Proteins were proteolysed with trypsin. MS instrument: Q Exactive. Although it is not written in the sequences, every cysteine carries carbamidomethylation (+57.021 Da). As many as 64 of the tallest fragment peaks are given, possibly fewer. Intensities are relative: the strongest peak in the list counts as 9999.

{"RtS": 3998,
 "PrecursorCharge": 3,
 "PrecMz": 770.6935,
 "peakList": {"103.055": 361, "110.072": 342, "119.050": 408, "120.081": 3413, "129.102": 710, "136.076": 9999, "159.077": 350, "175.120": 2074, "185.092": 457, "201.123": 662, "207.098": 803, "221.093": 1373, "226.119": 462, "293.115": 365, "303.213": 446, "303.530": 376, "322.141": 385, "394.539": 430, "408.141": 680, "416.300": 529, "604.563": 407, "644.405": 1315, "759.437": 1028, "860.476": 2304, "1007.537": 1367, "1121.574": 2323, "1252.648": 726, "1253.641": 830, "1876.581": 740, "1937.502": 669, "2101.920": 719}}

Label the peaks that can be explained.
{"136.076": "immonium Y", "120.081": "immonium F", "1121.574": "y9", "860.476": "y7", "175.120": "y1", "221.093": "b2", "1007.537": "y8", "644.405": "y5", "759.437": "y6", "1253.641": "y10 isotope", "1252.648": "y10", "408.141": "internal DYE", "416.300": "y3", "303.213": "y2", "322.141": "b3", "293.115": "internal YE", "159.077": "internal GT"}

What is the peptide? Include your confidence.
- YGTTDYEDLMNFTDEVLKR [secure]

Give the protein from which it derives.
Peptidase S9 prolyl oligopeptidase (TPE_0725, S6A342, Treponema pedis), residues 480 to 498.